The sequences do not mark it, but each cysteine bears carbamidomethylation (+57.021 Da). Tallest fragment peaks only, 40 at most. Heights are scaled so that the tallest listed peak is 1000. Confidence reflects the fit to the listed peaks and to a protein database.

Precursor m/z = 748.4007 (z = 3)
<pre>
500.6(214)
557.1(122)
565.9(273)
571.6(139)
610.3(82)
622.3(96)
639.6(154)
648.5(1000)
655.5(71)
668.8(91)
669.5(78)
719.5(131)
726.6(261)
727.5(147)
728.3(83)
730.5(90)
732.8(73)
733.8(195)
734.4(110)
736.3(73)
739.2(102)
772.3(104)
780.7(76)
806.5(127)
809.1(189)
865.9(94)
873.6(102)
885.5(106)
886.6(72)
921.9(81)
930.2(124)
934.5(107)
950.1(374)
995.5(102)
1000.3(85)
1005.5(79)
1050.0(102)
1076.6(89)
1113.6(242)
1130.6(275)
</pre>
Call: [+43.0058]-GGNLLDHIHLPVQSGSSEVLK
How sure: 0.30
Runners-up: nothing close
Precursor neutral mass: 2242.180 Da
Fragment assignments:
mz,ion
1130.6,y11
565.9,y11²⁺
1113.6,b10
719.5,y7
806.5,y8
930.2,y17²⁺
934.5,y9
873.6,y16²⁺
622.3,y12²⁺
655.5,b12²⁺

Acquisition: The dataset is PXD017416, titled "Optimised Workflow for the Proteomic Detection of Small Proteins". The material is from Bacillus subtilis subsp. subtilis str. 168. Sample details: strain: 168 trp+; material: cells; extract: Lys-C digest; method: LTQ Orbitrap Elite, CID. The experiment used CID for fragmentation. Fragment masses are of low resolution, good to about 0.5 m/z.